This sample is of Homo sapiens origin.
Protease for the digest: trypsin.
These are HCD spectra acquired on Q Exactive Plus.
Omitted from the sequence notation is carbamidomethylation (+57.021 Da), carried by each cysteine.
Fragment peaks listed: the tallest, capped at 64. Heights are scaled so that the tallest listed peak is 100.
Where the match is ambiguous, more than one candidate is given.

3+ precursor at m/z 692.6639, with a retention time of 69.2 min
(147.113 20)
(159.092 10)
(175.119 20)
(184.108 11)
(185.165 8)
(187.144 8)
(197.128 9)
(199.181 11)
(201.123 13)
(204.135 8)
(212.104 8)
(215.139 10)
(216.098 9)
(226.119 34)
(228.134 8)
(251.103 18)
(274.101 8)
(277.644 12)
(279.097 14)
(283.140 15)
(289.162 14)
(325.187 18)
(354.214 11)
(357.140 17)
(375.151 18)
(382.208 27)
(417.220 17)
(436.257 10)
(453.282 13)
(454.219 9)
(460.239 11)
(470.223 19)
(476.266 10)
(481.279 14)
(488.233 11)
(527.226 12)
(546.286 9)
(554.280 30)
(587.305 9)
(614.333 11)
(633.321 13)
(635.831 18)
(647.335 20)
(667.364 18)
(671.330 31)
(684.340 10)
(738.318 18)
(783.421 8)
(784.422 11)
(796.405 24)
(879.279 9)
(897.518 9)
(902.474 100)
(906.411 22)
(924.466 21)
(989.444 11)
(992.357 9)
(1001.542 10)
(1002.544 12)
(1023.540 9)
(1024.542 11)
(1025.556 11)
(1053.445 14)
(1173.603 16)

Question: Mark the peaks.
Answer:
175.119,y1
277.644,y5²⁺
289.162,y3
417.220,y4
454.219,y8-NH3²⁺
527.226,b9²⁺
554.280,y5
667.364,y6
671.330,p-CH4SO³⁺
738.318,b6
796.405,y7
906.411,b8
924.466,y8
989.444,b9-CH4SO
1023.540,y9
1024.542,y9 13C
1053.445,b9

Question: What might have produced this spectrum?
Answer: DGFRDFPAM[+15.9949]VQELHQGGR (0.99)

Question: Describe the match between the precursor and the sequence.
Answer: The m/z should be 692.6620 in theory, so the error is +2.7 ppm.